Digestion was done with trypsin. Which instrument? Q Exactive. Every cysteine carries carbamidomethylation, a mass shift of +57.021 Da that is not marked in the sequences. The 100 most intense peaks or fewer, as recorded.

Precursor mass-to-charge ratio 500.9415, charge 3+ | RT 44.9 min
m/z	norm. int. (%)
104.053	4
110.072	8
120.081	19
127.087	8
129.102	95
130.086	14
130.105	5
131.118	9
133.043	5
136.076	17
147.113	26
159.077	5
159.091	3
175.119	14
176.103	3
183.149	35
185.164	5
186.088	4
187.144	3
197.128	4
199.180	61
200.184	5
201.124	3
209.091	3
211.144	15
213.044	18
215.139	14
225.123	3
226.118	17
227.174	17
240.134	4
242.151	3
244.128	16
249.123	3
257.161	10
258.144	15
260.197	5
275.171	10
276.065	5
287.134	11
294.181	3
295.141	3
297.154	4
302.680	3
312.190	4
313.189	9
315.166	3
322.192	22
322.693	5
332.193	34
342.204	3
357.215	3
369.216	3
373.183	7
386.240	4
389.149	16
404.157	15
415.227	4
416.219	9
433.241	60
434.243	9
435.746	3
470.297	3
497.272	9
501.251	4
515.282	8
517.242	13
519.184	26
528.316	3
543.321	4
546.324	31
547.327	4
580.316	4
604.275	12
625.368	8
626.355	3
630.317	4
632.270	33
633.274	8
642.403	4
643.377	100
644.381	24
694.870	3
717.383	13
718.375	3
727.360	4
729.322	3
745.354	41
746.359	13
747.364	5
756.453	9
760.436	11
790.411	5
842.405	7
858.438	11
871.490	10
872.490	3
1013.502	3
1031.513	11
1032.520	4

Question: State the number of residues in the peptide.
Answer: Peptide length = 13 residues.

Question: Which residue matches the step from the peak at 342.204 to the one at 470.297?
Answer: With a residue mass of 128.095, lysine (K) matches the gap of 128.093.

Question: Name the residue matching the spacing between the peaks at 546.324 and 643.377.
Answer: The step is 97.053; proline (P) has residue mass 97.053 and matches it.

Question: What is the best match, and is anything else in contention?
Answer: ILDKCDLPLTGQK, 99%

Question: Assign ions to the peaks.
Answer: {"129.10": "y1-18", "130.09": "y1-17", "130.11": "y1-18 isotope", "133.04": "imm C(cam)", "147.11": "y1", "159.08": "internal TG", "183.15": "internal LP-28", "186.09": "internal GQ", "187.14": "internal LT-28", "197.13": "internal LT-18", "199.18": "a2", "200.18": "a2 isotope", "211.14": "internal LP", "215.14": "internal LT", "227.17": "b2", "244.13": "internal DK", "257.16": "y2-18", "258.14": "y2-17", "275.17": "y2", "276.07": "internal CD", "287.13": "internal TGQ", "294.18": "internal PLT-18", "312.19": "internal PLT", "313.19": "y6-18^2", "315.17": "y3-17", "322.19": "y6^2", "322.69": "y6^2 isotope", "332.19": "y3", "342.20": "b3", "357.22": "internal LDK", "369.22": "internal PLTG", "373.18": "b6^2", "389.15": "internal CDL", "404.16": "internal DKC", "415.23": "y4-18", "433.24": "y4", "434.24": "y4 isotope", "470.30": "b4", "497.27": "internal PLTGQ", "517.24": "internal LDKC", "519.18": "internal DKCD", "528.32": "y5-18", "546.32": "y5", "547.33": "y5 isotope", "580.32": "y10^2", "625.37": "y6-18", "626.36": "y6-17", "643.38": "y6", "644.38": "y6 isotope", "745.35": "b6", "746.36": "b6 isotope", "747.36": "b6 2nd isotope", "756.45": "y7", "858.44": "b7", "871.49": "y8", "872.49": "y8 isotope", "1013.50": "y9-18", "1031.51": "y9", "1032.52": "y9 isotope"}

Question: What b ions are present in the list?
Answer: b2, b3, b4, b6 and b7.

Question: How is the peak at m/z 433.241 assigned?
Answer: m/z 433.241 is assigned as y4, that is, the last 4 residues (TGQK), charge 1+.